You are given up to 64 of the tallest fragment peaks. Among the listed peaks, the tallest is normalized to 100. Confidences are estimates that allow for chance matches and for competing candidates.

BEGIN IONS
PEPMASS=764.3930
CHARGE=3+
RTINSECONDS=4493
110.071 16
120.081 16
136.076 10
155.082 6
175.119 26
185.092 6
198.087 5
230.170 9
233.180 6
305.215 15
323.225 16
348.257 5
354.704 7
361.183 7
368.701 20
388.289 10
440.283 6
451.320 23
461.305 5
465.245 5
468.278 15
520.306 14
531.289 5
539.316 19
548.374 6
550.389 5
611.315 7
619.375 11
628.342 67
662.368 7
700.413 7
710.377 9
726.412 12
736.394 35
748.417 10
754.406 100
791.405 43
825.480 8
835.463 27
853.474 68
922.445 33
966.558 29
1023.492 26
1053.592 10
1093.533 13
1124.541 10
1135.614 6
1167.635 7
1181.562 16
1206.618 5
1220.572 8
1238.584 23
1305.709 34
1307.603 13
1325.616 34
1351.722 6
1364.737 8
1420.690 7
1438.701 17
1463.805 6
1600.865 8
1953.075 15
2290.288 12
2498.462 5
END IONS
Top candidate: [TMTpro]-YANTVLSGGTTMYPGIADR, 99%
Molecular formula: C94[13C]7H160N24[15N]2O32S; Mass error: -0.7 ppm; Matched intensity: 68%
Peaks accounted for: 175.119: y1 | 361.183: y3 | 531.289: y5 | 628.342: y6 | 791.405: y7 | 922.445: y8 | 1023.492: y9 | 1124.541: y10 | 1181.562: y11 | 1238.584: y12 | 1325.616: y13 | 1438.701: y14 | 468.278: b1 | 539.316: b2 | 754.406: b4 | 853.474: b5 | 966.558: b6 | 1053.592: b7 | 1167.635: b9 | 611.315: y6-NH3 | 1220.572: y12-H2O | 1307.603: y13-H2O | 1420.690: y14-H2O | 736.394: b4-H2O | 835.463: b5-H2O | 1351.722: b11-H2O | 440.283: a1 | 726.412: a4 | 825.480: a5 | 155.082: int PG | 136.076: imm(Y) | 305.215: tag ion

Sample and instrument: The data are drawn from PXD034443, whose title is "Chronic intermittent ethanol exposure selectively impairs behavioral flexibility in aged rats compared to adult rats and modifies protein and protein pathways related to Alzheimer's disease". Biological source: Rattus norvegicus. Sample details: material: hippocampus; time: aged (70 weeks old at start); tmt mix: ethanol gavage and water gavage rats; fraction: 6. Proteolytic enzyme: trypsin. The data come from Q Exactive HF.